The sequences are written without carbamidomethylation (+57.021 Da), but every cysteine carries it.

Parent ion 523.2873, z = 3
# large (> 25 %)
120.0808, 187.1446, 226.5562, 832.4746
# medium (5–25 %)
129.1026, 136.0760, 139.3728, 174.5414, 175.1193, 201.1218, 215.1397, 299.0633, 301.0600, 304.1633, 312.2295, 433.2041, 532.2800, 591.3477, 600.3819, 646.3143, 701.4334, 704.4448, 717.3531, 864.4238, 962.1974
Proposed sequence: TKFTLIFANVEER
Conf.: 99%
Other contenders: none close
Modified residues: none
Calculated monoisotopic mass: 1566.8406 Da
Error: -0.3 ppm
Observed mass: 1566.840 Da
Order taken from the database: T1-L5
Identified fragments:
120.08	imm F
175.12	y(1)
304.16	y(2)
433.20	y(3)
532.28	y(4)
591.35	b(5)
646.31	y(5)
704.44	b(6)
717.35	y(6)
864.42	y(7)

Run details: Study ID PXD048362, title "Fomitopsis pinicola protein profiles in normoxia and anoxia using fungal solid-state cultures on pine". Sample: Fomitopsis pinicola. The protease here was trypsin. Analysis was carried out on Orbitrap Exploris 480.